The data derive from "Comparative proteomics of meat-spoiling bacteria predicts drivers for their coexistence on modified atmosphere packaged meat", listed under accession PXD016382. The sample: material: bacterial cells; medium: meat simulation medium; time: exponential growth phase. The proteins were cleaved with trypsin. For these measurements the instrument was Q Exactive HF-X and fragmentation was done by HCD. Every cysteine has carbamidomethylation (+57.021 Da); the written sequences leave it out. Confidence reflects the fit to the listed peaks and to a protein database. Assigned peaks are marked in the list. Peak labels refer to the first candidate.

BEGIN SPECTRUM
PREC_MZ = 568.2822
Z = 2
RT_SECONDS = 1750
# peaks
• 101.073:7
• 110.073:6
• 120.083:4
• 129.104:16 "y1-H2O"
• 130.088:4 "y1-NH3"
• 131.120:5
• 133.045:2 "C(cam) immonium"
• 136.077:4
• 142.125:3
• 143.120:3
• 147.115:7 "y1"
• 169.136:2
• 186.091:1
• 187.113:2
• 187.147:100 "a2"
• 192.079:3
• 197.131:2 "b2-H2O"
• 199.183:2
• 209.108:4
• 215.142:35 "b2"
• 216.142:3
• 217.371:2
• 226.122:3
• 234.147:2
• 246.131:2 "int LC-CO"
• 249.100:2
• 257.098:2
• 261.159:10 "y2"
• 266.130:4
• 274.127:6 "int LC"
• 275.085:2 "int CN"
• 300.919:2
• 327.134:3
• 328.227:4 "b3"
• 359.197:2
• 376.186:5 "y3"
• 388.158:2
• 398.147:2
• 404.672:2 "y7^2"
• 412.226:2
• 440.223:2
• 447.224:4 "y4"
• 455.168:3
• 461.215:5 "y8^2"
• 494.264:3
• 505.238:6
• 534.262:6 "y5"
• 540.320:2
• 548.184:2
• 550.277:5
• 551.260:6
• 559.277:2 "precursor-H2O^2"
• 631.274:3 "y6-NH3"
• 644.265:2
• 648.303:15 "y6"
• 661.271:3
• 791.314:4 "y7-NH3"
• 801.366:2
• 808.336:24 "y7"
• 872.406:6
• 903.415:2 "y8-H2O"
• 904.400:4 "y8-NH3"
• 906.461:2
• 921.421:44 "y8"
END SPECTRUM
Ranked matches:
1. TILCNSADNK | 99%
PTMs: only the fixed ones
Theoretical neutral mass: 1134.5339 Da
Share of listed intensity explained: 72%
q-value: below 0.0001